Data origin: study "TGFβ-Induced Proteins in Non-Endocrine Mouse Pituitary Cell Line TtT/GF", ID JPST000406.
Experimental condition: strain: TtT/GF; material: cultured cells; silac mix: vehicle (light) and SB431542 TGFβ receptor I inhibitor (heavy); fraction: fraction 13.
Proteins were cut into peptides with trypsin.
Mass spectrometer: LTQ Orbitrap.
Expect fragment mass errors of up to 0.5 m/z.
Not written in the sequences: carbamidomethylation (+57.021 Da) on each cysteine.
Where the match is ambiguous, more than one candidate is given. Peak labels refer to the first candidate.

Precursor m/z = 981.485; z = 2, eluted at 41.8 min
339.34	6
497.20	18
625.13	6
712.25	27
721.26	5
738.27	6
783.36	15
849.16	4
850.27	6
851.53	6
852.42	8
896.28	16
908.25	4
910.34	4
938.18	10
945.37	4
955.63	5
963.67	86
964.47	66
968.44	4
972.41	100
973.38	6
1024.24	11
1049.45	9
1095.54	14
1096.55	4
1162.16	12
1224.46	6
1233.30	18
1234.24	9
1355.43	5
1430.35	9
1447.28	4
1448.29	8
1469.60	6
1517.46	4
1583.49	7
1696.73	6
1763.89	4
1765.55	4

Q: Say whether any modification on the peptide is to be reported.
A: Yes. What should be reported: a heavy SILAC label on R17.

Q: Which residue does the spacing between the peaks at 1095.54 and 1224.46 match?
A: The residue mass of glutamate (E) is 129.04, which matches the gap of 128.92.

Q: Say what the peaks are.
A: y4 (497.20) | y5 (625.13) | y6 (712.25) | b6-NH3 (721.26) | b6 (738.27) | y7 (783.36) | b7-H2O (849.16) | b7-NH3 (850.27) | y8 (896.28) | a8 (910.34) | b8 (938.18) | precursor-H2O++ (972.41) | y9 (1024.24) | b9-NH3 (1049.45) | y10 (1095.54) | y10 iso1 (1096.55) | y11 (1224.46) | b11-NH3 (1233.30) | b11-NH3 iso1 (1234.24) | y12 (1355.43) | y13 (1469.60) | y14 (1583.49) | y15 (1696.73) | b16-H2O (1763.89)

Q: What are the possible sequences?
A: QHLNNMEAQLASQSTQR(+6)
Posterior probability: 99%
Alternatives: n/a

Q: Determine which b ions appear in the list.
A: b6 and b8.